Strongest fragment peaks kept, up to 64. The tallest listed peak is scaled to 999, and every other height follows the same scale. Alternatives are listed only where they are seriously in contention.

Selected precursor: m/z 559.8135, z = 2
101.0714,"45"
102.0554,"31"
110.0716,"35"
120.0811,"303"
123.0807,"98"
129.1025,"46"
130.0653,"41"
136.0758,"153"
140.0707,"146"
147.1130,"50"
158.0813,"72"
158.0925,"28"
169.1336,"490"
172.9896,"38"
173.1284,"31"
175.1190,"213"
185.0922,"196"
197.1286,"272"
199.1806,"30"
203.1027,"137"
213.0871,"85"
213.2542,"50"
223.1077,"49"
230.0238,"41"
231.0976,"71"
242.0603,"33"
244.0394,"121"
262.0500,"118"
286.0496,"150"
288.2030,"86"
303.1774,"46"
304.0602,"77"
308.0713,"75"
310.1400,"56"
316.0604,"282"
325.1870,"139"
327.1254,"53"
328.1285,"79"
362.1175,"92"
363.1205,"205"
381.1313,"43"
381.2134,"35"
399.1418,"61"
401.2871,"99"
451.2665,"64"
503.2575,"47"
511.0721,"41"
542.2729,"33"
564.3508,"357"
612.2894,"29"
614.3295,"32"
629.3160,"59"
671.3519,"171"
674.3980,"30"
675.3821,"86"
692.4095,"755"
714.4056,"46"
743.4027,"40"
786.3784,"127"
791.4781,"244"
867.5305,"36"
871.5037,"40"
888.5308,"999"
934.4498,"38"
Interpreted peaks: 101.07 is immonium Q; 102.06 is a1; 136.08 is immonium Y; 158.09 is y1-NH3; 169.13 is internal PV-CO; 175.12 is y1; 197.13 is internal PV; 203.10 is a2; 213.09 is b2-H2O; 231.10 is b2; 288.20 is y2; 310.14 is b3-H2O; 325.19 is internal PVQ; 401.29 is y3; 564.35 is y4; 675.38 is y5-NH3; 692.41 is y5; 791.48 is y6; 871.50 is y7-NH3; 888.53 is y7
Top candidate: ETPVQYLLR (very strong, 99%)
Mods: none
Intensity explained: 56%
Bonds covered: 7 of 8
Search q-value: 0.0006
Precursor neutral mass: 1117.612 Da
Cleavage: one end was not made by the enzyme
Residues the ladder does not order: E1-T2

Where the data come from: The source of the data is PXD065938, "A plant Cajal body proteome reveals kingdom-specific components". Sample organism: Nicotiana benthamiana. Sample conditions: material: leaf; extract: streptavidin-enriched biotinylated proteins; treatment: biotin labelling; method: Q Exactive HF, top7; pooled peak list. Digestion protease: trypsin. Peaks come from MaxQuant's processed lists, in which most multiply charged fragments are given as 1+.